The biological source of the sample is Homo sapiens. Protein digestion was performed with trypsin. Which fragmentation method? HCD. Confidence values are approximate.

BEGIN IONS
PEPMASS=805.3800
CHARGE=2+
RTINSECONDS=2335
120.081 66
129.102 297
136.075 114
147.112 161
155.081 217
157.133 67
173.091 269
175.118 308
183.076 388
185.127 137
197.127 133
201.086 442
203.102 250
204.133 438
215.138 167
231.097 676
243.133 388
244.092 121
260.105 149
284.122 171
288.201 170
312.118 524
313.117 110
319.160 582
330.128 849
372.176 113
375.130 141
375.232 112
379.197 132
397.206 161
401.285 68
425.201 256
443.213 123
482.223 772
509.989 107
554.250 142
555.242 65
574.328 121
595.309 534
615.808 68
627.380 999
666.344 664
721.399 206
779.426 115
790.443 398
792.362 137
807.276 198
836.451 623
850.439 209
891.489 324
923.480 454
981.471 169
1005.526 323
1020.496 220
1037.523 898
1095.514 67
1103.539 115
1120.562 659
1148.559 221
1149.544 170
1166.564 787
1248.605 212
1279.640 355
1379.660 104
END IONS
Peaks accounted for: 147.112 is y1 +K, 204.133 is y2 +G, 319.160 is y3 +D, 482.223 is y4 +Y, 595.309 is y5 +L, 666.344 is y6 +A, 779.426 is y7 +L, 836.451 is y8 +G, 923.480 is y9 +S, 1037.523 is y10 +N, 1166.564 is y11 +E, 1279.640 is y12 +L, 201.086 is b2 +EA, 330.128 is b3 +E, 443.213 is b4 +L, 129.102 is y1-H2O, 1020.496 is y10-NH3, 1148.559 is y11-H2O, 1149.544 is y11-NH3, 183.076 is b2-H2O, 312.118 is b3-H2O, 425.201 is b4-H2O, 173.091 is a2, 157.133 is internal-LA-CO, 185.127 is internal-LA, 215.138 is internal-EL-CO, 243.133 is internal-EL, 244.092 is internal-EN, 372.176 is internal-ELE, 136.075 is imm(Y)
Assignment: EAELENSGLALYDGK at M+1
Match confidence: 90%
Cleavages seen: 13 of 14
Observed mass: 1608.745 Da (M+1 peak)
Order not fixed by the main ion series: E1-A2